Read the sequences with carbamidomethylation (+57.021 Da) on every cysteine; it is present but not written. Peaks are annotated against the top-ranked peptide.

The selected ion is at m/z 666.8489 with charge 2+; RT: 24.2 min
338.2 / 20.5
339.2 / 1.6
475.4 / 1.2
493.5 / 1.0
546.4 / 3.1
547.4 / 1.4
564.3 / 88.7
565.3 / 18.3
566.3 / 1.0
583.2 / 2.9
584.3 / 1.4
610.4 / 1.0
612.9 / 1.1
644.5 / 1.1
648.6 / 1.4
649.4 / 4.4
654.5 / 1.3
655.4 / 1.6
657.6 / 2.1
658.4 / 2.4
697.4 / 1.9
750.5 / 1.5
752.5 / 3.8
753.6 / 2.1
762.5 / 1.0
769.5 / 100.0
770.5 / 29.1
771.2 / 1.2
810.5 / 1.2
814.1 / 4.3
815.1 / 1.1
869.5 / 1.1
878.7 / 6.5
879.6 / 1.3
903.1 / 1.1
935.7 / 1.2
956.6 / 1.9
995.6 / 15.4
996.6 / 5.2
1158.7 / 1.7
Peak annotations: 338.2: y2 +YR | 564.3: y4 +PE | 769.5: b7 | 995.6: b9 +PE | 546.4: y4-H2O | 752.5: b7-NH3 | 565.3: y4 13C | 753.6: b7-NH3 13C | 770.5: b7 13C | 996.6: b9 13C
Rank 1: RALLEADPEYR (0.99)
Molecular formula: C58H93N17O19
Theoretical neutral mass: 1331.6834 Da
Mass error: -0.1 ppm
Bonds covered: 2 of 10
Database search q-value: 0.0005
Protein match: Small ribosomal subunit protein uS9 (rpsI, P21470)
Location: 85-95
Protein's organism: Bacillus subtilis
Cleavage: one end was not made by the enzyme
Order not fixed by the main ion series: R1-D7, P8-E9, Y10-R11

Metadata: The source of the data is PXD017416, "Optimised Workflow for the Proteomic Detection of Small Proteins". Sample species: Bacillus subtilis subsp. subtilis str. 168. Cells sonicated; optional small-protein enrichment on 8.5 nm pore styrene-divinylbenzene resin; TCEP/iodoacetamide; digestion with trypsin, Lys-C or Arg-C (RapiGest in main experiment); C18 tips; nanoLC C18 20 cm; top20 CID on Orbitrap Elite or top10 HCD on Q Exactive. The sample: strain: 168 trp+; material: cells (intracellular proteins); extract: Lys-C digest; method: LTQ Orbitrap Elite, CID. The digestion used trypsin. Fragmentation used: CID. Fragment m/z values are accurate only to about 0.5.